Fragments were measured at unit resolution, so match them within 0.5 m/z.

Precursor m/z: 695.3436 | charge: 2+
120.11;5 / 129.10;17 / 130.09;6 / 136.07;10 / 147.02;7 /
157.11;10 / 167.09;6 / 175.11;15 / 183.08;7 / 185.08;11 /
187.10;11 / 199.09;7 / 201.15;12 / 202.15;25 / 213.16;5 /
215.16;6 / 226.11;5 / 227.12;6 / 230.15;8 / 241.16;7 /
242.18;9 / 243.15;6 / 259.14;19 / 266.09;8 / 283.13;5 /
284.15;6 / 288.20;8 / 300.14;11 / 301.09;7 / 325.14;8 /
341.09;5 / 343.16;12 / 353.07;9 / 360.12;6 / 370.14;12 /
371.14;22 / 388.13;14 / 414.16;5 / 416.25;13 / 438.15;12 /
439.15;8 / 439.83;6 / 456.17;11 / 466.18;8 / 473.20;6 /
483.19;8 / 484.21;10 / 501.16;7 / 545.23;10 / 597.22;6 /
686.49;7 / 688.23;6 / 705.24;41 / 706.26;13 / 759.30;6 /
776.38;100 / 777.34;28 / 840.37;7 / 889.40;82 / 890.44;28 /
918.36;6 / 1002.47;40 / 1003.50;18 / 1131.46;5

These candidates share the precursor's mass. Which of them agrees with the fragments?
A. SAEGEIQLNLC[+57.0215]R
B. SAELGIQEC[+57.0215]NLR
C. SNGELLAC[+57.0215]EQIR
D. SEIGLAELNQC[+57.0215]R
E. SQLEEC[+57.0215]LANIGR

C fits best. Matches (b and y ions) = 2 for A, 2 for B, 13 for C, 3 for D and 1 for E.

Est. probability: 99%
Labelled peaks: [(175.11, "y1"), (288.20, "y2"), (416.25, "y3"), (545.23, "y4"), (705.24, "y5"), (776.38, "y6"), (889.40, "y7"), (1002.47, "y8"), (1131.46, "y9"), (202.15, "b2"), (259.14, "b3"), (388.13, "b4"), (501.16, "b5"), (157.11, "y1-H2O"), (688.23, "y5-NH3"), (759.30, "y6-NH3"), (185.08, "b2-NH3"), (241.16, "b3-H2O"), (242.18, "b3-NH3"), (370.14, "b4-H2O"), (371.14, "b4-NH3"), (483.19, "b5-H2O"), (484.21, "b5-NH3"), (597.22, "b6-NH3"), (360.12, "a4"), (473.20, "a5"), (686.49, "precursor-H2O^2+"), (706.26, "y5 isotope"), (777.34, "y6 isotope"), (890.44, "y7 isotope"), (1003.50, "y8 isotope")]